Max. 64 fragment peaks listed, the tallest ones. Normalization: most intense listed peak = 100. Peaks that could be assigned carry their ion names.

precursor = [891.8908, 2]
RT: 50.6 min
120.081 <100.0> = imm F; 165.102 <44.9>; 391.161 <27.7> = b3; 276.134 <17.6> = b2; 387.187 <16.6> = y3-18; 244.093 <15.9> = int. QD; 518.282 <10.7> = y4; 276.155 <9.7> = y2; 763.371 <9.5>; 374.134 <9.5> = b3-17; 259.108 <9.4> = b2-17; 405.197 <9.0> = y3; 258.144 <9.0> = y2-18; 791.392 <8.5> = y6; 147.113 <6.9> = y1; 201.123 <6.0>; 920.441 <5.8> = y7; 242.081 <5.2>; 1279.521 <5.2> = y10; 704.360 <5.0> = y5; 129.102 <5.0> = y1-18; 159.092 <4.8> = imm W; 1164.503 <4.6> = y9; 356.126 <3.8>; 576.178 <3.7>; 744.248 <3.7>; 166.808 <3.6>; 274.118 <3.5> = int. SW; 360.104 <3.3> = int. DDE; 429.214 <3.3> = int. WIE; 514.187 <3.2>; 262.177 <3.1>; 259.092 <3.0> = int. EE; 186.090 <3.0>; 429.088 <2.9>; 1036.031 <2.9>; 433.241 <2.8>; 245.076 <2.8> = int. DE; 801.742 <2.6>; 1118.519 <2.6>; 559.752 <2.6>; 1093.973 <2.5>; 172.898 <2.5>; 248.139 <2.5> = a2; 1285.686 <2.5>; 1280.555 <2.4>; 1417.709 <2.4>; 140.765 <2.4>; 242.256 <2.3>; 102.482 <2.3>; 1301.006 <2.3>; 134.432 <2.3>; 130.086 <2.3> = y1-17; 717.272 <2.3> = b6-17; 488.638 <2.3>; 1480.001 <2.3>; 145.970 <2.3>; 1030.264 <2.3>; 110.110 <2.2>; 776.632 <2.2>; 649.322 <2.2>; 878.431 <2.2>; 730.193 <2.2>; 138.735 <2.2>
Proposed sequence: FQDLDDEESWIEEK [99%]
Modifications: none
Molecular formula: C78H111N17O31
Monoisotopic mass: 1781.7632 Da
Precursor error: +2.2 ppm
Protein: Spectrin alpha chain, erythrocytic 1 (SPTA1, P02549)
Organism: Homo sapiens
Precursor neutral mass: 1781.767 Da

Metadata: Material from Homo sapiens was analysed. Recorded for this sample: clinical group: histologically normal; time: adult; material: adrenal gland; extract: basic reversed-phase peptide fractionation; method: basic reversed-phase fractionation, LTQ Orbitrap Velos; fraction: 26. Ions fragmented via HCD.